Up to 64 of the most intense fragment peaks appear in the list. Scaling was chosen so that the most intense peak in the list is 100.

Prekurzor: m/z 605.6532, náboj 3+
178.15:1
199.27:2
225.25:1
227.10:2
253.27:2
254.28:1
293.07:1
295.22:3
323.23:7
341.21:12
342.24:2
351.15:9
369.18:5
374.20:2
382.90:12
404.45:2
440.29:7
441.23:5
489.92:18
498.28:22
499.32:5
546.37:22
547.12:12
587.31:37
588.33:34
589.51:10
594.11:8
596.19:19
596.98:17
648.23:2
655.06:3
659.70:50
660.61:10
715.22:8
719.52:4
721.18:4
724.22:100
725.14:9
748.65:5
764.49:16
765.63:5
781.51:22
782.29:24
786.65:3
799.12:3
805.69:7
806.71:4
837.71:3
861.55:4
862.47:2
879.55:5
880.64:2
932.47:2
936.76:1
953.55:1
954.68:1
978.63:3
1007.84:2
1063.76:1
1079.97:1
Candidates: {"(ac)-YYEIILVDPAHNAVR": "90%"}
Mass error: +0.8 ppm
Share of listed intensity explained: 53%
Marked peaks:
* 724.22 = y13^2
* 659.70 = y12^2
* 546.37 = y10^2
* 498.28 = b3
* 489.92 = y9^2
* 764.49 = y7
* 341.21 = a2
* 382.90 = y7^2
* 351.15 = b2-H2O
* 715.22 = y13-H2O^2
* 594.11 = y11-H2O^2
* 805.69 = y14^2
* 879.55 = y8
* 369.18 = b2
* 765.63 = y7 isotope
* 499.32 = b3 isotope
* 861.55 = y8-H2O
* 978.63 = y9
* 880.64 = y8 isotope

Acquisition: This sample is of Arabidopsis thaliana origin. Cleaved with trypsin. What were the spectra measured on? LTQ Orbitrap Velos. MS2 resolution: low (0.5 m/z tolerance).